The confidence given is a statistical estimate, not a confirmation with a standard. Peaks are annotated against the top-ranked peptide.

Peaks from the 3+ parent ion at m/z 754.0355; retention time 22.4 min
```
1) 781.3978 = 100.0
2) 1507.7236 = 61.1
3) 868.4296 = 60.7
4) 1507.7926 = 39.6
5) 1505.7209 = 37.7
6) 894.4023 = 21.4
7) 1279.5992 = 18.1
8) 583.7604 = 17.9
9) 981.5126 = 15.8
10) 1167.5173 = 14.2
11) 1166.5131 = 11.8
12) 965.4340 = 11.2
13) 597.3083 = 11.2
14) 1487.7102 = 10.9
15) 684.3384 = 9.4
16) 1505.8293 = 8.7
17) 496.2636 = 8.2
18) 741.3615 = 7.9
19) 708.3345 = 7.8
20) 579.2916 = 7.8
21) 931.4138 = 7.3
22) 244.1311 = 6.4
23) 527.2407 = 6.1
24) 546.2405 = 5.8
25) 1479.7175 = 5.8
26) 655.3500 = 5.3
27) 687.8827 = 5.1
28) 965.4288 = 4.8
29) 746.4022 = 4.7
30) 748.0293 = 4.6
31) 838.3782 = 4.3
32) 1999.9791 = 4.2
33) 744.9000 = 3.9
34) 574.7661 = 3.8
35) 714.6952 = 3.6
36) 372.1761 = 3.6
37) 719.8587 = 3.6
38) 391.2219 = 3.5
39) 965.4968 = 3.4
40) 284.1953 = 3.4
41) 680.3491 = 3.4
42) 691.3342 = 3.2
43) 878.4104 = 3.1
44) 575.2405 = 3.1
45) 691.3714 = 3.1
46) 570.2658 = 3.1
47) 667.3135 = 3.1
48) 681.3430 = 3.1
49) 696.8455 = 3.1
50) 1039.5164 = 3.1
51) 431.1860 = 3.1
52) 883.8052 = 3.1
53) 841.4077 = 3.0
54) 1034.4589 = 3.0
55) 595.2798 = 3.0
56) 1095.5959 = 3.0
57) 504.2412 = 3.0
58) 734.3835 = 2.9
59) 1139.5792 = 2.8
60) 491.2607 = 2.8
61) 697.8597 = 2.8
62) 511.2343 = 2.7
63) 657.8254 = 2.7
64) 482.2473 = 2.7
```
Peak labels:
ion	m/z
a3	244.1311
GLL internal	284.1953
LEE internal	372.1761
y9^2	491.2607
y4	496.2636
b11-H2O^2	546.2405
b5	579.2916
b12^2	583.7604
y5	597.3083
y6-NH3	667.3135
y6	684.3384
b14^2	696.8455
b6	708.3345
precursor-H2O^3	748.0293
y7	781.3978
y17^2	841.4077
y8	868.4296
b8	894.4023
b9	965.4340
y9	981.5126
b10-H2O	1034.4589
b12	1166.5131
b12 iso1	1167.5173
b13	1279.5992
b15	1479.7175
Possible sequences:
1. DVGH(+57.02)LEEGASGGLLSPSTPHSR, 0.50
2. D(+57.02)VGHLEEGASGGLLSPSTPHSR, 0.10
3. (+57.02)-DVGHLEEGASGGLLSPSTPHSR, 0.05
Same sequence; the site is what is uncertain.
Precursor neutral mass: 2259.085 Da

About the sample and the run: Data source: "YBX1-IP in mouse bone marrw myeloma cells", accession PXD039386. Origin (species): Mus musculus. Sample conditions: material: bone marrow myeloma cells; treatment: immunoprecipitation with anti-YBX1 antibody; extract: YBX1 immunoprecipitate, in-gel trypsin digest. Protease: trypsin. Instrument and fragmentation method: Q Exactive HF, CID.